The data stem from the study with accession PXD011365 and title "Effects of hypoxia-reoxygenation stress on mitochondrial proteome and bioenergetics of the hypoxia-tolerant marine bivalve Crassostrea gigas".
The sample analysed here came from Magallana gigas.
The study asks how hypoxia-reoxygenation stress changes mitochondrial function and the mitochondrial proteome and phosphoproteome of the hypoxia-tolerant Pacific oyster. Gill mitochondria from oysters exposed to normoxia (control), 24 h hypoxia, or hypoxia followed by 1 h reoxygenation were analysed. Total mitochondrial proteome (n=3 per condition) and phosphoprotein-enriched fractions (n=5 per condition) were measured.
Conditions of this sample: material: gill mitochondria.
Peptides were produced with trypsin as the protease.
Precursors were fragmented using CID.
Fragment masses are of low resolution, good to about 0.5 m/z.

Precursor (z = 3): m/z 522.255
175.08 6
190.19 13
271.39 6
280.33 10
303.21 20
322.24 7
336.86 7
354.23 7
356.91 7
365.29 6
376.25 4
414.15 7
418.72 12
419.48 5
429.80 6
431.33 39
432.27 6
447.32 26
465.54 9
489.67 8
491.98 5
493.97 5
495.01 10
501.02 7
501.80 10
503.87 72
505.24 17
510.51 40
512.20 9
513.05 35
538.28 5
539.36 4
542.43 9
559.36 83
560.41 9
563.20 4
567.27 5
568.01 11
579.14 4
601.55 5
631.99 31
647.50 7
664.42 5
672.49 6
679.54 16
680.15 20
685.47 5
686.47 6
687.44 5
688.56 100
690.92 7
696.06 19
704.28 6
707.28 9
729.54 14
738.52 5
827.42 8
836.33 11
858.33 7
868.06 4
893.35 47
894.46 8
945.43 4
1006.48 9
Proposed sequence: [Acetyl]-M[Oxidation]NKFQEGLQQQR
Match probability: 99%
Modified residues: acetylation on the N-terminus and oxidation on M1 | Calculated monoisotopic mass: 1563.7464 Da | Explained intensity: 64% | Bonds covered: 10 of 11 | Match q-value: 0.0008 | Residues whose order the peaks leave open: N2-K3
Annotated peaks: 688.56 [y11++], 559.36 [y4], 503.87 [b8++], 893.35 [b7], 431.33 [y3], 447.32 [b7++], 303.21 [y2], 696.06 [b11++], 729.54 [y6], 190.19 [b1], 418.72 [b6++], 568.01 [b9++], 836.33 [b6], 280.33 [y4++], 495.01 [b8-H2O++], 707.28 [b5], 542.43 [y4-NH3], 1006.48 [b8], 560.41 [y4 isotope], 894.46 [b7 isotope], 354.23 [b5++], 336.86 [y5++], 858.33 [y7], 175.08 [y1], 365.29 [y6++], 672.49 [y5], 429.80 [y7++], 567.27 [y9++], 493.97 [y8++], 579.14 [b4]